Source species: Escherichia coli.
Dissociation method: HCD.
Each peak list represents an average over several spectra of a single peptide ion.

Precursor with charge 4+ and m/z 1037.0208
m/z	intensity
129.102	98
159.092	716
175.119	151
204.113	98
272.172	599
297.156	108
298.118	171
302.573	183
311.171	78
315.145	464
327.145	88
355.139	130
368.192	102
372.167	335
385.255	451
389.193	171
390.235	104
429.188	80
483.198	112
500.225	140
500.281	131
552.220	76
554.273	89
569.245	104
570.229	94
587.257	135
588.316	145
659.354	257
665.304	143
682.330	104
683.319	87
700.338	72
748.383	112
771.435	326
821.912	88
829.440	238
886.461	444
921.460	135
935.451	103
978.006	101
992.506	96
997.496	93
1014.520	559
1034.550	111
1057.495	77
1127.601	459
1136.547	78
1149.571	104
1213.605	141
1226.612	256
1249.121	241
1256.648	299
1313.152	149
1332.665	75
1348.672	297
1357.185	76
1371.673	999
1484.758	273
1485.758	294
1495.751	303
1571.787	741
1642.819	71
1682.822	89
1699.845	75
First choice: VN(deam)GNAGSFFKNPVVSAETAN(deam)ALLAQFPTAPHYPQVDGSVK [65%]; VNGNAGSFFKN(deam)PVVSAETAN(deam)ALLAQFPTAPHYPQVDGSVK [5%]; VNGN(deam)AGSFFKNPVVSAETAN(deam)ALLAQFPTAPHYPQVDGSVK [5%]; VN(deam)GN(deam)AGSFFKNPVVSAETANALLAQFPTAPHYPQVDGSVK [5%]
These differ only in where the modification sits.
Ion assignments under the best match: y1-18 = 129.102, y4 = 390.235, y14^2 = 748.383, y15^2 = 821.912, y8 = 829.440, y17^2 = 921.460, y18^2 = 978.006, y9 = 992.506, y19^2 = 1034.550, y23^2 = 1213.605, y11 = 1226.612, y26-17^2 = 1348.672, y26^2 = 1357.185, y14 = 1495.751, y15 = 1642.819